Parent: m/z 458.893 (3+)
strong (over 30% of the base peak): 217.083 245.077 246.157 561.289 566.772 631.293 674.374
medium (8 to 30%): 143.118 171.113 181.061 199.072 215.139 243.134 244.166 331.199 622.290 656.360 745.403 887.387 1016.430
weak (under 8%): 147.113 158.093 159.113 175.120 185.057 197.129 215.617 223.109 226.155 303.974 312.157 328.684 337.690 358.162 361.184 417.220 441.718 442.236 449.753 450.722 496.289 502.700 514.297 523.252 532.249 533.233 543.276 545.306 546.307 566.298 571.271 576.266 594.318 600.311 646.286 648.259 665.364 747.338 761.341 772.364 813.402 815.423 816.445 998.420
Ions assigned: y1 (175.120), y2 (246.157), y3 (361.184), y5 (533.233), y6 (648.259), y7 (761.341), y9^2+ (523.252), y10^2+ (566.772), y11^2+ (631.293), b2 (243.134), y1-17 (158.093), y11-18^2+ (622.290), b3-18 (312.157), b8-17^2+ (441.718), a2 (215.139)
Candidate sequences:
  LESQRLDGDDAR: very high, 99%
Mods: none
Elemental formula: C54H91N19O23
Monoisotopic mass: 1373.6535 Da
Intensity explained: 28%
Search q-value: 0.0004
Source protein: Protein HEXIM1 (HEXIM1, Q0X0C4)
Location: 271-282
Order taken from the database: Q4-R5, G8-D9

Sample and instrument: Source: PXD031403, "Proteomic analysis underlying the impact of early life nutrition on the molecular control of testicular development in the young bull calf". The sample derives from Bos taurus. Holstein bull calves were fed a high or moderate plane of nutrition for the first 12 weeks of life. Testes parenchyma proteomes were compared to see how early life nutrition affects testicular development. Sample conditions: material: testes parenchyma. Digestion was done with trypsin. Precursors were fragmented using HCD; instrument: Q Exactive.